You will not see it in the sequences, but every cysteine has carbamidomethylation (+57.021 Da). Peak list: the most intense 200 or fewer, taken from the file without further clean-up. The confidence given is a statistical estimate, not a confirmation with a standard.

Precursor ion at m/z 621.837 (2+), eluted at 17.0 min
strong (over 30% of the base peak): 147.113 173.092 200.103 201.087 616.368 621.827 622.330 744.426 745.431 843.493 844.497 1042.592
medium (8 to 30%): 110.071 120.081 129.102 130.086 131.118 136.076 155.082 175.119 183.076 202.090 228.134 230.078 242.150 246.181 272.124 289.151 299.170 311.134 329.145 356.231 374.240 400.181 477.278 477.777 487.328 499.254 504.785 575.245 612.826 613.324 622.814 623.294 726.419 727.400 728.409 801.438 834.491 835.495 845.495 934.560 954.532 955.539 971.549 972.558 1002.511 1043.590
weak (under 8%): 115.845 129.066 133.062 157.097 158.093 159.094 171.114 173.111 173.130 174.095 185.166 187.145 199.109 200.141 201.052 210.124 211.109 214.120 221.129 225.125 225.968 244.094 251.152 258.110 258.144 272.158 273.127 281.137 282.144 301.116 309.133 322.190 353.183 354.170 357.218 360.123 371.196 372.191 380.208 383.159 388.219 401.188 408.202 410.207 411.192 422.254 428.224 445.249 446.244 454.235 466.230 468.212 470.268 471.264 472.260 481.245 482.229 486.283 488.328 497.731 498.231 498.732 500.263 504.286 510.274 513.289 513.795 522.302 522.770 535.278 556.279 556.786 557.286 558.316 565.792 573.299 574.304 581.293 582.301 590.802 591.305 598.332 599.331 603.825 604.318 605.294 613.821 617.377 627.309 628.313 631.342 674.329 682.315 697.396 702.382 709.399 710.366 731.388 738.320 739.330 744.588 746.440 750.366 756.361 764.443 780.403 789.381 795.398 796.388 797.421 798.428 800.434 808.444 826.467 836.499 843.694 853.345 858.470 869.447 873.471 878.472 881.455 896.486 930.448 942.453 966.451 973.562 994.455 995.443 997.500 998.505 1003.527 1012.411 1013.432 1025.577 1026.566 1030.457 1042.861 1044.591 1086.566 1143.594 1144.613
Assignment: AEAQVQELQVK, high, 99%
Monoisotopic mass: 1241.6616 Da | Explained intensity: 58% | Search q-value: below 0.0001 | Observed mass: 1241.659 Da | Order not shown by the fragments: A1-E2
Annotated peaks: 201.087 is b2 | 843.493 is y7 | 744.426 is y6 | 173.092 is a2 | 200.103 is internal AQ | 1042.592 is y9 | 844.497 is y7 13C | 147.113 is y1 | 745.431 is y6 13C | 616.368 is y5 | 727.400 is y6-17 | 272.124 is b3 | 1043.590 is y9 13C | 971.549 is y8 | 400.181 is b4 | 129.102 is y1-18 | 246.181 is y2 | 374.240 is y3 | 487.328 is y4 | 954.532 is y8-17 | 477.278 is y8-18(2+) | 183.076 is b2-18 | 242.150 is internal LQ | 499.254 is b5 | 972.558 is y8 13C | 130.086 is y1-17 | 329.145 is internal EAQ | 228.134 is internal QV | 726.419 is y6-18 | 728.409 is y6-17 13C | 202.090 is b2 13C | 477.777 is y8-18(2+) 13C | 845.495 is y7 13C2 | 299.170 is internal AQV | 955.539 is y8-17 13C | 311.134 is internal EAQ-18 | 612.826 is parent-18(2+) | 356.231 is y3-18 | 613.324 is parent-18(2+) 13C | 617.377 is y5 13C | 371.196 is internal QEL | 613.821 is parent-18(2+) 13C2 | 357.218 is y3-17 | 200.141 is internal QV-28 | 488.328 is y4 13C | 481.245 is b5-18 | 746.440 is y6 13C2 | 826.467 is y7-17 | 258.110 is internal QE | 513.289 is y9-17(2+) | 482.229 is b5-17 | 1044.591 is y9 13C2 | 372.191 is a4 | 174.095 is a2 13C | 273.127 is b3 13C | 973.562 is y8 13C2 | 756.361 is b7 | 513.795 is y9-17(2+) 13C | 401.188 is b4 13C | 486.283 is y8(2+) | 353.183 is internal QEL-18 | 997.500 is b9 | 627.309 is b6 | 869.447 is b8 | 422.254 is y7(2+) | 998.505 is b9 13C | 383.159 is b4-17

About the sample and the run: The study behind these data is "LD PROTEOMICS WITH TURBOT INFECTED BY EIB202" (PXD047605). In terms of species, the sample is from Scophthalmus maximus. The sample: material: liver lipid droplets; time: 48 hours post-injection; treatment: PBS injection (control). The peptides result from digestion with trypsin. These are HCD spectra acquired on Q Exactive HF.